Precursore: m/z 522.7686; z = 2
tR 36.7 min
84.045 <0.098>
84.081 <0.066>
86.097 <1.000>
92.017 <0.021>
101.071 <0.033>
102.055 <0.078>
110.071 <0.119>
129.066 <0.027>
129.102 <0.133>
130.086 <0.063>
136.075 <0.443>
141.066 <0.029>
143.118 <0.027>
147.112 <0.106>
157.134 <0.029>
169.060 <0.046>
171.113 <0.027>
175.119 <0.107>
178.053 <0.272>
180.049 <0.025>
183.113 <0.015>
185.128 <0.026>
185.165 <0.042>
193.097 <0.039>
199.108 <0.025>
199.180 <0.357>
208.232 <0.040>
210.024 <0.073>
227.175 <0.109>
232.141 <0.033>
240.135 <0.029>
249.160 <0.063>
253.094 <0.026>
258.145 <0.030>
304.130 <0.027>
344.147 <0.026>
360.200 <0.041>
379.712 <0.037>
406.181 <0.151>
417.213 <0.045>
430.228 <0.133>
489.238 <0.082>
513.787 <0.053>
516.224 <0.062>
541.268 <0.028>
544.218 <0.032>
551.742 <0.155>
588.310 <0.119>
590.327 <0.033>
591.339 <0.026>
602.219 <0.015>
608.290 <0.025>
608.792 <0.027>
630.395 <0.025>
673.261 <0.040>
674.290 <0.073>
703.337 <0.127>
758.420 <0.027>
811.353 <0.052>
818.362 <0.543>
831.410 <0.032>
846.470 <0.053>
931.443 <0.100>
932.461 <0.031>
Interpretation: LLDDVEQGR (high, 99%)
Modified residues: none | Monoisotopic mass: 1043.5247 Da | Mass error: -2.0 ppm | Share of listed intensity explained: 49% | Backbone bonds with an ion: 8 of 8 | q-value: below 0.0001 | Protein match: 4-phosphopantetheinyl transferase (RAM_43145, A0A9R0UDM8) | Protein positions: 20-28 | Species: Amycolatopsis mediterranei | Neutral mass: 1043.523 Da | Residues the ladder does not order: none
Matched peaks:
84.05: Imm-E-H2O
86.10: Imm-L/I
101.07: Imm-Q
102.06: Imm-E
175.12: y1
199.18: a2
227.18: b2
232.14: y2
344.15: LDD internal
360.20: y3
489.24: y4
588.31: y5
703.34: y6
818.36: y7
931.44: y8

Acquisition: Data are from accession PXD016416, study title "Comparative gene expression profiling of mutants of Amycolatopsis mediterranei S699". The material is from Amycolatopsis mediterranei S699. Conditions of this sample: material: cells. The digestion used trypsin. Which instrument? Q Exactive.